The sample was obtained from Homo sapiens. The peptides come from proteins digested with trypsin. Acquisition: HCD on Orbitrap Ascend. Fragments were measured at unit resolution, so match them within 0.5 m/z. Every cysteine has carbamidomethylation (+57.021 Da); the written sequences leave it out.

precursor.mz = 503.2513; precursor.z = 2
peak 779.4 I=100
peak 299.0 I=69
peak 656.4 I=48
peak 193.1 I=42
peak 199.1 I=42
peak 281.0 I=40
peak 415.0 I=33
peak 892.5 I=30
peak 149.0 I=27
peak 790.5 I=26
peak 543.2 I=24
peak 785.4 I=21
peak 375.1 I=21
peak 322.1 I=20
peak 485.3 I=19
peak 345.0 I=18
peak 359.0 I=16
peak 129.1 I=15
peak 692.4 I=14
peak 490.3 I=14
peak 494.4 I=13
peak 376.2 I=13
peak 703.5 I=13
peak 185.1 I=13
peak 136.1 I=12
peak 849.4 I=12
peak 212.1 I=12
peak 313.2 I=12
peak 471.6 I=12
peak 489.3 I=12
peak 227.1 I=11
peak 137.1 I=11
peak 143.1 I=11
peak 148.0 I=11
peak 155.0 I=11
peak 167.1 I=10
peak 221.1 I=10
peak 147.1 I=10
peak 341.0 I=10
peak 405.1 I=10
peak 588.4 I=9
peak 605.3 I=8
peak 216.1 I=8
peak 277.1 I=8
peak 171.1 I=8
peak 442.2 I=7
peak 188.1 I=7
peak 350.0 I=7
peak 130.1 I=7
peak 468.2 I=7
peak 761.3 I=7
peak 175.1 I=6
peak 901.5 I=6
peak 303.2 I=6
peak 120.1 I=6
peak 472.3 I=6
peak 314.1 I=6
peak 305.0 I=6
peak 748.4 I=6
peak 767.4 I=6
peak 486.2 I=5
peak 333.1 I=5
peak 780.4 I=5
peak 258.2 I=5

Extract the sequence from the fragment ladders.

The 2+ precursor ion, m/z 503.2513, has neutral mass 1004.488 Da.

For the y series, read from the C-terminus and start from water plus a proton (19.018):
y? 155.0: +136.0 = an unresolved gap
y? 212.1: +57.1 = G
y? 375.1: +163.0 = Y
y? 490.3: +115.2 = D
y? 605.3: +115.0 = D
y? 692.4: +87.1 = S
y? 779.4: +87.0 = S
y? 892.5: +113.1 = L/I
Difference between MH+ and the last y ion: 113.0 = L/I

Combined: LLSSDDYG[136.0]. These steps give only the mass of each gap. L = Leu or Ile.

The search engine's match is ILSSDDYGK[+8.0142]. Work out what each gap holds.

The gap of 136.0 is K[+8.0142], calculated 136.109.
Whole peptide: calculated 1004.491 Da, measured 1004.488.

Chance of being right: 0.99
Explained peaks:
Y immonium 136.1
y(1)+ 155.0
a(2)+ 199.1
y(2)+ 212.1
b(2)+ 227.1
y(5)++ 303.2
y(3)+ 375.1
y(4)-H2O+ 472.3
y(4)+ 490.3
parent-H2O++ 494.4
y(5)+ 605.3
y(6)+ 692.4
y(7)-H2O+ 761.3
y(7)+ 779.4
y(7)+ isotope 780.4
y(8)+ 892.5